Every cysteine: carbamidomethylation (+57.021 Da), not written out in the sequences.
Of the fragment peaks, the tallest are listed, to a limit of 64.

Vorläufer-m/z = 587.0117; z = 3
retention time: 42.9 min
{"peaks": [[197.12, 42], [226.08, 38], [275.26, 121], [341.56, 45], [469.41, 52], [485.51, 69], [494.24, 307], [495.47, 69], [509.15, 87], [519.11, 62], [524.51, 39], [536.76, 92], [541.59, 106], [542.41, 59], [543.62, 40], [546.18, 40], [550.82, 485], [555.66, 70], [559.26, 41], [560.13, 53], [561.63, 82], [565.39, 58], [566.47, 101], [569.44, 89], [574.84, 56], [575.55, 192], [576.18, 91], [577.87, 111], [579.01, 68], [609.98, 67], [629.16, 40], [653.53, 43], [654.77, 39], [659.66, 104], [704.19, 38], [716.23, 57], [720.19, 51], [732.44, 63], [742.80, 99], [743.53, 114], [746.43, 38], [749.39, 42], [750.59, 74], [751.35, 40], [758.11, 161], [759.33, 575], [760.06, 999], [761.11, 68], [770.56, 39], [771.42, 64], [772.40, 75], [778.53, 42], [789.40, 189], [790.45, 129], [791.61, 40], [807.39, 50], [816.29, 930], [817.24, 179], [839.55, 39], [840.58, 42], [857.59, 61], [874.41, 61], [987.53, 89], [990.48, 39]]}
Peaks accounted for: {"y2": 275.26, "y6": 732.44, "y7": 789.40, "y12++": 609.98, "y13++": 659.66, "y15++": 759.33, "y16++": 816.29, "b5": 541.59, "b8": 770.56, "b9": 857.59, "b15++": 742.80, "y7-H2O": 771.42, "y7-NH3": 772.40, "b9-H2O": 839.55}
Rank 1: KISLVTGASLGNDLDKK [confident]
Modifications: none
Elemental formula: C76H135N21O26
Calculated mass: 1757.9887 Da
Precursor mass error: +13.9 ppm
Observed mass: 1758.013 Da
Order taken from the database: S3-L4, T6-A8, N12-D15

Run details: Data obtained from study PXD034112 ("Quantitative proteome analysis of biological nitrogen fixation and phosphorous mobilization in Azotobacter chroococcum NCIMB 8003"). Experimental condition: organism: Azotobacter chroococcum; strain: NCIMB 8003; material: cells. The digest was prepared with trypsin. Measured on Orbitrap Fusion (CID). Low-resolution MS/MS; allow 0.5 m/z on fragment masses.